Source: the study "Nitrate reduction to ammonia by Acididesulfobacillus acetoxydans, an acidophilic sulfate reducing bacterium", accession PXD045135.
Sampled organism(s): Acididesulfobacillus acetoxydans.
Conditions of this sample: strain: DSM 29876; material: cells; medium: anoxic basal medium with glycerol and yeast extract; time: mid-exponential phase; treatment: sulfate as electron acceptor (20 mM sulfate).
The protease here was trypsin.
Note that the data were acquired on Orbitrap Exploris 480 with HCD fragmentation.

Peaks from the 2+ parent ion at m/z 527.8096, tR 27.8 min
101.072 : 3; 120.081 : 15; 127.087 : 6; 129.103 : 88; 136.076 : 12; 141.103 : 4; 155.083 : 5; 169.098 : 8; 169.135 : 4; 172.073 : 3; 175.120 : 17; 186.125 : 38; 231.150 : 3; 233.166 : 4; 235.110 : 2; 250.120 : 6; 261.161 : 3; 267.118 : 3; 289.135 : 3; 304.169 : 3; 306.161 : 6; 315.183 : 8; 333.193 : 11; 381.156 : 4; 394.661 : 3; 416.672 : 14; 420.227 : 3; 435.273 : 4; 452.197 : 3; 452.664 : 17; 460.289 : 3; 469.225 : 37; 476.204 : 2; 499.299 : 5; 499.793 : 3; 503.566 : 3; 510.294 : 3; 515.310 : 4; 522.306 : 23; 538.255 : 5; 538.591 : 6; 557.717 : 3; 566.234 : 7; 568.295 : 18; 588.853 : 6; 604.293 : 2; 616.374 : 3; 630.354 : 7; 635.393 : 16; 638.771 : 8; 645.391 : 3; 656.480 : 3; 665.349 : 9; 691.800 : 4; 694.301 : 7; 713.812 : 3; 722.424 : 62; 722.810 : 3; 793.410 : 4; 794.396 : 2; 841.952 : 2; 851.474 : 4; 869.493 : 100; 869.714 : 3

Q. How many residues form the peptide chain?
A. 9 residues.

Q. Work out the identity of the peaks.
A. y1 +R at 175.12; y3 +FL at 435.27; y4 +S at 522.31; y5 +L at 635.39; y6 +S at 722.42; y7 +F at 869.49; y8++ +K at 499.30; b2 +GK at 186.13; b3 +F at 333.19; b4 +S at 420.23; y7-H2O at 851.47; b2-NH3 at 169.10; b3-H2O at 315.18; int(FL-CO) at 233.17; int(FS) at 235.11; int(FL) at 261.16; immonium F at 120.08

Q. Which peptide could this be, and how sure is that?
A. GKFSLSFLR
ID confidence: high
Other possibilities: none found

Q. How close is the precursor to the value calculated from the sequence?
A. m/z (calc) = 527.8058; error = +7.1 ppm.

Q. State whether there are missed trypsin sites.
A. After K2; 1 in total.